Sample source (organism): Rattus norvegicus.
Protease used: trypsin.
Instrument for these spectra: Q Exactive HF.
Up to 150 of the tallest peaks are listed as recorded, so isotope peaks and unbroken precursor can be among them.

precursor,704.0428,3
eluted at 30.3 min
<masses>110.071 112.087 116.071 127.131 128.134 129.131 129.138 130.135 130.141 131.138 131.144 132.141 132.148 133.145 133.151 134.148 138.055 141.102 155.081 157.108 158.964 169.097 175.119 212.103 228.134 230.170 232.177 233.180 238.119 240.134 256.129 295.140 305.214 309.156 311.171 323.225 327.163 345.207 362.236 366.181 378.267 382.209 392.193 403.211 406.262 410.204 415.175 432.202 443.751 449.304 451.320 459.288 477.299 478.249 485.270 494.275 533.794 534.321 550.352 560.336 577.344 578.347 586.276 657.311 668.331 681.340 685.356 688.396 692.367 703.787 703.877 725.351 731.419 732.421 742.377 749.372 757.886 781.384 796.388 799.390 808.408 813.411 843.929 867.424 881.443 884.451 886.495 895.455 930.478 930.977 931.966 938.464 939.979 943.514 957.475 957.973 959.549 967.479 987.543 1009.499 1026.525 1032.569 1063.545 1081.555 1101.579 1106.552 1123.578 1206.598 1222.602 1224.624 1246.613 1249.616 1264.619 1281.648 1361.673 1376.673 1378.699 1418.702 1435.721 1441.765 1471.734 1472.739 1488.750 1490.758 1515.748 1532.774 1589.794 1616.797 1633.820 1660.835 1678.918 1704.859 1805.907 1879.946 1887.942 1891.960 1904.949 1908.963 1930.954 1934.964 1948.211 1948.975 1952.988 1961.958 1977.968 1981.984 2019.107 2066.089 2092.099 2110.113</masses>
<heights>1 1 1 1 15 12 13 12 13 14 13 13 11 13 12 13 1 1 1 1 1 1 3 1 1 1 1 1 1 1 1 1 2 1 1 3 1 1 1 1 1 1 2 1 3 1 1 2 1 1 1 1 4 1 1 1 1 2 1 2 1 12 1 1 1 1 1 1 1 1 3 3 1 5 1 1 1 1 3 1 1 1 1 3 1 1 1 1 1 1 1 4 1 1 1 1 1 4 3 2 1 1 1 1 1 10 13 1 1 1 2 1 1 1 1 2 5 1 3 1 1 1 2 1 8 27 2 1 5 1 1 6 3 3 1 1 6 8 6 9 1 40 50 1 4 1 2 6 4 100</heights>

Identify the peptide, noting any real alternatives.
(tmtpro)-TATPGPGTPAAAAGPRPC(cam)R, 0.99

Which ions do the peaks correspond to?
y1 = 175.119, y3 = 432.202, y5 = 685.356, y6 = 742.377, y7 = 813.411, y8 = 884.451, y9²⁺ = 478.249, y10 = 1026.525, y11 = 1123.578, y12 = 1224.624, y13 = 1281.648, y14 = 1378.699, y15 = 1435.721, y16 = 1532.774, y17 = 1633.820, y18 = 1704.859, b1 = 406.262, b2 = 477.299, b3 = 578.347, b5 = 732.421, b7 = 886.495, b8 = 987.543, b16 = 1678.918, y1-H2O = 157.108, y3-NH3 = 415.175, y5-NH3 = 668.331, y6-NH3 = 725.351, y7-NH3 = 796.388, y8-NH3 = 867.424, y9-NH3 = 938.464, y10-NH3 = 1009.499, y11-NH3 = 1106.552, y13-NH3 = 1264.619, y14-NH3 = 1361.673, y14-NH3²⁺ = 681.340, y15-NH3 = 1418.702, y16-NH3 = 1515.748, y16-H2O²⁺ = 757.886, y17-NH3 = 1616.797, y17-H2O²⁺ = 808.408, y18-H2O²⁺ = 843.929, b2-H2O = 459.288, b3-H2O = 560.336, a1 = 378.267, a2 = 449.304, a3 = 550.352, a8 = 959.549, prec = 2110.113, internal-GPG = 212.103, internal-TPG-H2O = 238.119, internal-PAA = 240.134, internal-TPG = 256.129, internal-PGPG = 309.156, internal-PAAA = 311.171, internal-ATPG = 327.163, internal-PAAAA = 382.209, internal-PGPGT = 410.204, immonium R-NH3 = 112.087, intact tag = 305.214, tag reporter = 127.131, tag reporter = 128.134, tag reporter = 129.131, tag reporter = 129.138, tag reporter = 130.135, tag reporter = 130.141, tag reporter = 131.138, tag reporter = 131.144, tag reporter = 132.141, tag reporter = 132.148, tag reporter = 133.145, tag reporter = 133.151, tag reporter = 134.148